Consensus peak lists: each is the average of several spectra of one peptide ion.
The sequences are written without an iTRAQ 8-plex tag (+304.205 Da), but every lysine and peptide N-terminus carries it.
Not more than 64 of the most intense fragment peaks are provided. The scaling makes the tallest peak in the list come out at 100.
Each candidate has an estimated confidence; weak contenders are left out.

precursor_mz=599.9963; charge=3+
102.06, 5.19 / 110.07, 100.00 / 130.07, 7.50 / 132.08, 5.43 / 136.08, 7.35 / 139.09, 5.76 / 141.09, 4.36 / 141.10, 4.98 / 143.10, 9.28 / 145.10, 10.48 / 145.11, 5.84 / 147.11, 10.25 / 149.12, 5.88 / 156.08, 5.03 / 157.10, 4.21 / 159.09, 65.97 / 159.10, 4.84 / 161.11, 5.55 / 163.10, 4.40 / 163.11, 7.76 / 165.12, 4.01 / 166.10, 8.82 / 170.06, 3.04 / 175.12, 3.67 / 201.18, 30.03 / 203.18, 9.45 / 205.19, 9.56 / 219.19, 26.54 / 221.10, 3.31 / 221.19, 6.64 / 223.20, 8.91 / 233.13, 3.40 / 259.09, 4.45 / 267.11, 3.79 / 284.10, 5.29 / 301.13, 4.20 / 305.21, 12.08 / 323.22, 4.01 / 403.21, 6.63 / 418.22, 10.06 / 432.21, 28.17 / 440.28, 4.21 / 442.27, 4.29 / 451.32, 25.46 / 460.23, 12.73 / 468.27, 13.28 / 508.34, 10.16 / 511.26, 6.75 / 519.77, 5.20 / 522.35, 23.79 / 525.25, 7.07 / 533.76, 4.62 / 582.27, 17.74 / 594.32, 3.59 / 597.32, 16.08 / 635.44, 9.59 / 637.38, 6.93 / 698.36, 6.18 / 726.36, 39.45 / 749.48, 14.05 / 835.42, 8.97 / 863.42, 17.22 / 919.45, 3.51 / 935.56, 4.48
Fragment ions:
| m/z | ion |
|---|---|
| 451.32 | y1 |
| 522.35 | y2 |
| 635.44 | y3 |
| 749.48 | y4 |
| 935.56 | y5 |
| 468.27 | b1 |
| 597.32 | b2 |
| 726.36 | b3 |
| 863.42 | b4 |
| 432.21 | b4^2 |
| 525.25 | b5^2 |
| 582.27 | b6^2 |
| 440.28 | a1 |
| 698.36 | a3 |
| 835.42 | a4 |
| 594.32 | prec-NH3^3 |
| 259.09 | EE internal |
| 267.11 | EH internal |
| 301.13 | WN internal |
| 102.06 | imm(E) |
| 110.07 | imm(H) |
| 136.08 | imm(Y) |
| 159.09 | imm(W) |
| 305.21 | cleaved tag |
Best candidate: YEEHWNLAK
Posterior probability: 99%
Modifications: only the fixed ones
Calculated mass: 1796.9671 Da
Matched intensity: 60%
Bond coverage: 8 of 8
From protein: Phenylalanine--tRNA ligase beta subunit (pheT, P07395)
Residues: 601-609

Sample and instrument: organism=Escherichia coli. Fragmentation type: HCD.